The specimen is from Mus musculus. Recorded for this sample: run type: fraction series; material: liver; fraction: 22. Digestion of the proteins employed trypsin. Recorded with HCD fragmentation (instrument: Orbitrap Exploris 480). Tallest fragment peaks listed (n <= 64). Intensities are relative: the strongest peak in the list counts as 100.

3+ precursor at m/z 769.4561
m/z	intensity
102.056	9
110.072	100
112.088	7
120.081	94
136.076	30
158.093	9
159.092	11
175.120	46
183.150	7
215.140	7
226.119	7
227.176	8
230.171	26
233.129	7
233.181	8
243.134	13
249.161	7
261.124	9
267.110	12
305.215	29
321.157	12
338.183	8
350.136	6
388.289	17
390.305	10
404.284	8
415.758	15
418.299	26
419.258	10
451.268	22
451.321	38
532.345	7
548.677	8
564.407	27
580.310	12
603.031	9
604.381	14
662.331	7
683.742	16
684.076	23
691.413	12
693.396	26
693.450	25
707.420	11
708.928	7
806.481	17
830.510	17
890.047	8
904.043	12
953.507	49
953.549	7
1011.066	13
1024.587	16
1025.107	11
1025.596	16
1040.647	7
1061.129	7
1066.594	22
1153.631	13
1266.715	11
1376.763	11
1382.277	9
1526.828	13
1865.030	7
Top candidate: [TMTpro]-IWSFDLLSPLHELK[TMTpro] [0.99]
Modifications: a TMTpro tag on the N-terminus and a TMTpro tag on K14
Elemental formula: C98[13C]14H174N20[15N]4O27
Calculated monoisotopic mass: 2305.3331 Da
Explained intensity: 52%
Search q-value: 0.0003
Taxon: Mus musculus
Observed mass: 2305.346 Da
Stretches of unproven order: F4-D5, L7-S8, P9-L10
Marked peaks: 451.321 (y(1)) | 564.407 (y(2)) | 693.450 (y(3)) | 830.510 (y(4)) | 415.758 (y(4)++) | 1040.647 (y(6)) | 418.299 (b(1)) | 604.381 (b(2)) | 691.413 (b(3)) | 953.507 (b(5)) | 1066.594 (b(6)) | 1266.715 (b(8)) | 390.305 (a(1)) | 215.140 (int(EL-CO)) | 227.176 (int(LL)) | 243.134 (int(EL)) | 267.110 (int(HE)) | 350.136 (int(SFD)) | 102.056 (imm(E)) | 110.072 (imm(H)) | 120.081 (imm(F)) | 159.092 (imm(W)) | 305.215 (cleaved tag)